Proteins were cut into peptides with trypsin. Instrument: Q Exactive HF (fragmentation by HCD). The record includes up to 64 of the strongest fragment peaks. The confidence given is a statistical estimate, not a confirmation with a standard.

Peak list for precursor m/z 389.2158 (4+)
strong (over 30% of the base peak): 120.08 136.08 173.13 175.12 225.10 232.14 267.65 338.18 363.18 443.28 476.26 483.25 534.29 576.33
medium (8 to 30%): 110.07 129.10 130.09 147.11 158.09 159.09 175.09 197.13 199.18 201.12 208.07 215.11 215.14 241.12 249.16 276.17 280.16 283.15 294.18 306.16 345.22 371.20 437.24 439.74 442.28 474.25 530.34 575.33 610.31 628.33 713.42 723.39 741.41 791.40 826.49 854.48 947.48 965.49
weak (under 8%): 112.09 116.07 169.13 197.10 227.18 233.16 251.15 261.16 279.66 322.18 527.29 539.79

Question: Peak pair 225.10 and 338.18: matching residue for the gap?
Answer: The separation is 113.08, consistent with leucine or isoleucine (L/I) at residue mass 113.08.

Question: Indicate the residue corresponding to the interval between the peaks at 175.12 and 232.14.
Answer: Gap 57.02: glycine (G), residue mass 57.02.

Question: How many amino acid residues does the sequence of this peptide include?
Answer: It contains 14 residues.

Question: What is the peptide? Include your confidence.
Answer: {"SHIVGRPMSILMGR": "very strong"}

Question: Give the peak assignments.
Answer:
  363.18 y3
  225.10 b2
  175.12 y1
  476.26 y4
  232.14 y2
  338.18 b3
  483.25 b9++
  110.07 imm H
  158.09 y1-NH3
  215.11 y2-NH3
  474.25 b9-H2O++
  965.49 b9
  439.74 b8++
  112.09 imm R-NH3
  197.10 a2
  539.79 b10++

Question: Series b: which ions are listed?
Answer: b2, b3, b8, b9 and b10.

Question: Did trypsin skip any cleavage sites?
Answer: There are none.

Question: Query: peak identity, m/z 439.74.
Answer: Ion b8++ is the peak at m/z 439.74: the first 8 residues (SHIVGRPM), charge 2+.